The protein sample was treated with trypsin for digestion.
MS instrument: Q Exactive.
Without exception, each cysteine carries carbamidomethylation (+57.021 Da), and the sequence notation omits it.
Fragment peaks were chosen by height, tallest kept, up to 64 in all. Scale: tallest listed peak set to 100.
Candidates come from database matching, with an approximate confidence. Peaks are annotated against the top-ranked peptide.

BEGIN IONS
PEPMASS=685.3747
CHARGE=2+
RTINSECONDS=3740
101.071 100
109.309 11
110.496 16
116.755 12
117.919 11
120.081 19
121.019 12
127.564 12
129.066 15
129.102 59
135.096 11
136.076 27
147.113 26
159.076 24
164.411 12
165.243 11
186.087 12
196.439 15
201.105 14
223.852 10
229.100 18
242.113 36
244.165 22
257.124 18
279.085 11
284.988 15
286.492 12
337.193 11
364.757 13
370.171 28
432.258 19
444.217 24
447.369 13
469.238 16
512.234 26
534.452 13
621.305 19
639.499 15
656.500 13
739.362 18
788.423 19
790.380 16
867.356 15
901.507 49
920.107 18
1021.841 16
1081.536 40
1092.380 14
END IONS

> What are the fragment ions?
| m/z | ion |
|---|---|
| 101.071 | imm Q |
| 129.102 | y1-H2O+ |
| 901.507 | y7+ |
| 242.113 | b2+ |
| 370.171 | b3+ |
| 147.113 | y1+ |
| 788.423 | y6+ |
| 432.258 | y3+ |
| 469.238 | b4+ |

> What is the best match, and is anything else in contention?
(ac)-AQQVIQLDREK
Confidence: confident, 99%

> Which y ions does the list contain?
y1, y3, y6 and y7.

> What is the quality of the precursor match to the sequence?
Referenced to the computed m/z of 685.3753, the error is -0.9 ppm.